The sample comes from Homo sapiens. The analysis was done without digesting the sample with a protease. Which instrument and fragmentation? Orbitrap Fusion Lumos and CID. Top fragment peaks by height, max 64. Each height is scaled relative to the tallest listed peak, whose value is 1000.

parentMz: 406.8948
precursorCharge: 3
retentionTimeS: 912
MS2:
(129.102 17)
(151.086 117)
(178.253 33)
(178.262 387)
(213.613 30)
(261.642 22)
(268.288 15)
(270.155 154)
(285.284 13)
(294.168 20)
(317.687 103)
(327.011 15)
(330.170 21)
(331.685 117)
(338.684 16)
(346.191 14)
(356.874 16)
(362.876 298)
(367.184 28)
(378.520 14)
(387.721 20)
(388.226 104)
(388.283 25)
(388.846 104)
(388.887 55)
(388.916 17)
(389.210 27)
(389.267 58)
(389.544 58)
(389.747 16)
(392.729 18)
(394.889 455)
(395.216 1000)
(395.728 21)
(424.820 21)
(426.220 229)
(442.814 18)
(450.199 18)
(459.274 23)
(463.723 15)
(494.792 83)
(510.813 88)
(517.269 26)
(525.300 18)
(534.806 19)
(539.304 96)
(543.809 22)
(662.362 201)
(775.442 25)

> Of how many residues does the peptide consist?
10 residues in total.

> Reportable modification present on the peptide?
Nope.

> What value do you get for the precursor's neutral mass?
The expression (m/z − 1.00728) × 3 evaluates to 1217.663 Da.

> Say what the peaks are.
426.220: y3
213.613: y3 2+
539.304: y4
270.155: y4 2+
338.684: y5 2+
459.274: y7 2+
494.792: y8 2+
543.809: b9 2+
261.642: y4-NH3 2+
330.170: y5-NH3 2+
525.300: b5-H2O
662.362: b6-H2O
331.685: b6-H2O 2+
775.442: b7-H2O
388.226: b7-H2O 2+
534.806: b9-H2O 2+

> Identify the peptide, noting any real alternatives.
ETAKIHIHRN
ID confidence: 99%

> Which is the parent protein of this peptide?
Integrin beta-8 (ITGB8, P26012), residues 457 to 466.

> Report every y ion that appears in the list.
y3, y4, y5, y7 and y8.

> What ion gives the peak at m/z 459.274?
The ion observed at m/z 459.274 is y7 2+. It represents the last 7 residues (KIHIHRN), charge 2+.